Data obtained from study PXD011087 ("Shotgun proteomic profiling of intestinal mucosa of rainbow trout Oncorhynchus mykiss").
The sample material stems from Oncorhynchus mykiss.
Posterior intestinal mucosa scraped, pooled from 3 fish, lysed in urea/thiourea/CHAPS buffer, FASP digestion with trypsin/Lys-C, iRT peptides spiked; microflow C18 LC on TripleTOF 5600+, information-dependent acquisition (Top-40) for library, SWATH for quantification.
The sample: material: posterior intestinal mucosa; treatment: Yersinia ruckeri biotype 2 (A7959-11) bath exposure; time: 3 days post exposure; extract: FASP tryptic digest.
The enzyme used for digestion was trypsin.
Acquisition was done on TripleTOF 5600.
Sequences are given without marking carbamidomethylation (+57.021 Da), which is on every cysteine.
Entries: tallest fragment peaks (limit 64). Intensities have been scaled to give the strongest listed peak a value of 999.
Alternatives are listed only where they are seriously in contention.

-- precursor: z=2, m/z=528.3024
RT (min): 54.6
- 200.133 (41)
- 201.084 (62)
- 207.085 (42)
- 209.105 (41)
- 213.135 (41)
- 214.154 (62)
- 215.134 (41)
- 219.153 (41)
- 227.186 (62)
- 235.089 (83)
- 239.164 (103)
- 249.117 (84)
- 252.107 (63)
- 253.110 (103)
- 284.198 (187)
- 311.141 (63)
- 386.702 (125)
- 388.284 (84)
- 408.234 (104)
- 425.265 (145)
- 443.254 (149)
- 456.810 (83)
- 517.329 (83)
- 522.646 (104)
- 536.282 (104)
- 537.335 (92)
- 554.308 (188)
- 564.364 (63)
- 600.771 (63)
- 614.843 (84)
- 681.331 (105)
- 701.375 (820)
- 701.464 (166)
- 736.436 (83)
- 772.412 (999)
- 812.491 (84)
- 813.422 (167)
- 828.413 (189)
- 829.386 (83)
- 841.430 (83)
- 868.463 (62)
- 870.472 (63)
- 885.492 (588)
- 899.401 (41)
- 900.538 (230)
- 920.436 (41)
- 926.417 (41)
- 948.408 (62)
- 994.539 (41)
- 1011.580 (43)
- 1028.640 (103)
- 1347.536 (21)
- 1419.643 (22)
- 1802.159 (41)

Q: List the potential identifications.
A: GLLAFEHLR
How sure: secure

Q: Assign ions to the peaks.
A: 772.412 y6, 701.375 y5, 885.492 y7, 554.308 y4, 284.198 b3, 443.254 y7^2, 425.265 y3, 386.702 y6^2, 408.234 y3-17, 868.463 y7-17